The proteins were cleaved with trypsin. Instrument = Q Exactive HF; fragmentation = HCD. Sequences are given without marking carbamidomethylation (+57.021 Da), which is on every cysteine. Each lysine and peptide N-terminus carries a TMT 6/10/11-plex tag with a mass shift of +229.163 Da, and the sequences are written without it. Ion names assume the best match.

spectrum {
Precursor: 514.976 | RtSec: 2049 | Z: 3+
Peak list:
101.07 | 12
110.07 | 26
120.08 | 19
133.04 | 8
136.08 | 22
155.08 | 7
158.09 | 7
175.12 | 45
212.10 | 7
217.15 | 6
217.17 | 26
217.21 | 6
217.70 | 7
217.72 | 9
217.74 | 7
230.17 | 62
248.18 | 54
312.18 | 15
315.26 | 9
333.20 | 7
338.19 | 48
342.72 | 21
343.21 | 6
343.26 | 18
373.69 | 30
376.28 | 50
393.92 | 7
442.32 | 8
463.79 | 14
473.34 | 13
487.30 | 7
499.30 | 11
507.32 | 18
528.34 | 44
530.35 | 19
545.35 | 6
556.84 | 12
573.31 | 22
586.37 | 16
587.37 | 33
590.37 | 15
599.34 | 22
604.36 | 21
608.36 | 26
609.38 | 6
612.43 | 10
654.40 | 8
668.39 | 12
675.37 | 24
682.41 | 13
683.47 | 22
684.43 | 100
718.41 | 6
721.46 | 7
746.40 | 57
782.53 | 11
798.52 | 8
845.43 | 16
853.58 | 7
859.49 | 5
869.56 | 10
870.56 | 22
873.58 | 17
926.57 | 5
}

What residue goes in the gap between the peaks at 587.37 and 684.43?
A gap of 97.06 fits proline (P), residue mass 97.05.

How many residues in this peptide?
The peptide is 11 residues long.

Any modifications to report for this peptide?
Yes, namely oxidation on M4.

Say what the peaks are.
376.28 y1
530.35 y3
587.37 y4
684.43 y5
342.72 y5++
528.34 b3
675.37 b4
859.49 b6
682.41 b5-CH4SO
212.10 internal PGG
230.17 cleaved tag

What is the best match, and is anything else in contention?
  ALNM[Oxidation]AIPGGPK (prob. 98%)

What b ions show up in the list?
b3, b4 and b6.